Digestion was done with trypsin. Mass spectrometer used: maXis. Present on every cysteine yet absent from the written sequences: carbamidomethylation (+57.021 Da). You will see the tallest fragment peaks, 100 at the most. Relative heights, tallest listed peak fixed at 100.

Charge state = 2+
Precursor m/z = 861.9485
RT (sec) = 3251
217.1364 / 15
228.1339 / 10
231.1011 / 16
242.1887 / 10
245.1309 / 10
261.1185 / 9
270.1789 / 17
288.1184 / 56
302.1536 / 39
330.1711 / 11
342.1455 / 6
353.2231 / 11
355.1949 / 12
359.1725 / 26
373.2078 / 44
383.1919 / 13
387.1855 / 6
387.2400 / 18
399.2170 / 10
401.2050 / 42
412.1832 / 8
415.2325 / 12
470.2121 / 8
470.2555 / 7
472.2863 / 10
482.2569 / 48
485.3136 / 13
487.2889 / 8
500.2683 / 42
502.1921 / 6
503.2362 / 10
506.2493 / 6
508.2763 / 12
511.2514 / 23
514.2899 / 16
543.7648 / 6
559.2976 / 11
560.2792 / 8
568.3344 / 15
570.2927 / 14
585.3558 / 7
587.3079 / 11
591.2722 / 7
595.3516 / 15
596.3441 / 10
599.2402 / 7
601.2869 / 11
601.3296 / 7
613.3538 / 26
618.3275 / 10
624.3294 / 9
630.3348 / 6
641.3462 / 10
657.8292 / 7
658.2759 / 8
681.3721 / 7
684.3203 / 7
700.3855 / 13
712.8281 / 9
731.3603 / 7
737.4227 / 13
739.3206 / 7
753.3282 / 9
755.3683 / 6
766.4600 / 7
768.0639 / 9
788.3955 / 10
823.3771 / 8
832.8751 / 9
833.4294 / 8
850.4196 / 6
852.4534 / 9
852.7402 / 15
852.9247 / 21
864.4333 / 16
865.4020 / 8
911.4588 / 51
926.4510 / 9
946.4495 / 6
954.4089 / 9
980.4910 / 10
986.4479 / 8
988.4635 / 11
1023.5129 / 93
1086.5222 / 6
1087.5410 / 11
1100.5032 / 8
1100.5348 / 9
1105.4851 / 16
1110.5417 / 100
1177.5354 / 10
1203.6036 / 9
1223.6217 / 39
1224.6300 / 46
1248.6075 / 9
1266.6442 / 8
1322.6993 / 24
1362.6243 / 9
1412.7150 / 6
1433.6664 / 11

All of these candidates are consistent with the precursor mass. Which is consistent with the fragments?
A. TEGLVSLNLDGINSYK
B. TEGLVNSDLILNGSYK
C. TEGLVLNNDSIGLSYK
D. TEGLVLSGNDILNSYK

D, sequence TEGLVLSGNDILNSYK.

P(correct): 0.99
Peaks accounted for: 231.1011 = b2, 270.1789 = int GLV, 288.1184 = b3, 373.2078 = a4, 383.1919 = b4-18, 401.2050 = b4, 482.2569 = b5-18, 500.2683 = b5, 511.2514 = y4, 595.3516 = b6-18, 613.3538 = b6, 624.3294 = y5, 700.3855 = b7, 737.4227 = y6, 852.4534 = y7, 1023.5129 = y9, 1110.5417 = y10, 1223.6217 = y11, 1224.6300 = y11 iso1, 1322.6993 = y12